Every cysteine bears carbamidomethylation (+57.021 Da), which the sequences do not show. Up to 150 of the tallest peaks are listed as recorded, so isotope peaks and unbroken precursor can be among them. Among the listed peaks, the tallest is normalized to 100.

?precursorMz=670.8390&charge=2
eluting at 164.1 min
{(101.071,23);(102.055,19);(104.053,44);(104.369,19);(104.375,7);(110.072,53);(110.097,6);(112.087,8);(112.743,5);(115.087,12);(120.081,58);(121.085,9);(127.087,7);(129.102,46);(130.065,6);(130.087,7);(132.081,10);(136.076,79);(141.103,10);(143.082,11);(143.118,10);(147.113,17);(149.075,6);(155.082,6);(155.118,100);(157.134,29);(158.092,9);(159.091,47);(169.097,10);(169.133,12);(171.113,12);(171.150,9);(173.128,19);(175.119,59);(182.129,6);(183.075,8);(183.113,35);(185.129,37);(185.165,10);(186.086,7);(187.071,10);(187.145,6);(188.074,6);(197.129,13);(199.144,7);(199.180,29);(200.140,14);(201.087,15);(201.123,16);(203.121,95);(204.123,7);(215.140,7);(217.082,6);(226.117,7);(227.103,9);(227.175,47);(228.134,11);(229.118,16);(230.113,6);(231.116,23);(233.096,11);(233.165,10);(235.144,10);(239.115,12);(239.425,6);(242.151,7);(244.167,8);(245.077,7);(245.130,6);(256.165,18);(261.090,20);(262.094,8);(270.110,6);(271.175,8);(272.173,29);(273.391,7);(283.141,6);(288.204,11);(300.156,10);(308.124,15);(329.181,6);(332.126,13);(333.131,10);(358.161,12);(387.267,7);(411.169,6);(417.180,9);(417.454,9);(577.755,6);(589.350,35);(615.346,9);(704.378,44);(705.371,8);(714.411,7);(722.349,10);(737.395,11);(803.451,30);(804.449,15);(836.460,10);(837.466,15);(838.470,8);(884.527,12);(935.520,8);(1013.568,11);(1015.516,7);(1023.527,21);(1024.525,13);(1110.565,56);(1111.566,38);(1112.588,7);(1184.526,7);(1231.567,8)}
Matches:
* VMSGYVDAMVIR [confident, 99%]
Precursor mass error: +0.5 ppm
Matched intensity: 33%
Bonds covered: 8 of 11
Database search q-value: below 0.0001
Protein: Aspartate carbamoyltransferase (pyrB_1, A0ABR4RD14)
Neutral mass: 1339.663 Da
Order not fixed by the main ion series: V1-M2, G4-Y5, A8-M9
Peaks accounted for:
y1 175.12
y2 288.20
y3 387.27
y5 589.35
y6 704.38
y7 803.45
y9 1023.53
y10 1110.57
b2 231.12
y1-NH3 158.09
y2-NH3 271.18
a2 203.12
internal SGY 308.12
internal VDAM 417.18
imm(M) 104.05
imm(R-NH3) 112.09
imm(Y) 136.08
a2 isotope 204.12
y7 isotope 804.45
y9 isotope 1024.53
y10 isotope 1111.57
Another precursor seems to contribute: ALAAEGLVTIEPR [z=2] - b2 185.13, b3 256.17, y2 272.17, y5 615.35, y6 714.41, y8 884.53, y9 1013.57

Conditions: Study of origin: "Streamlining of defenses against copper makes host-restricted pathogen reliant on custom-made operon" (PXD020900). The sample analysed here came from Bordetella bronchiseptica. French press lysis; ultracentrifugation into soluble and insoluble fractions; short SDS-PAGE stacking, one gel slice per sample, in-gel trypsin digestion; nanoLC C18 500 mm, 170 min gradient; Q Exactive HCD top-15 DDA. Recorded for this sample: material: cells; medium: Stainer-Scholte medium. Enzyme: trypsin. Recorded on Q Exactive.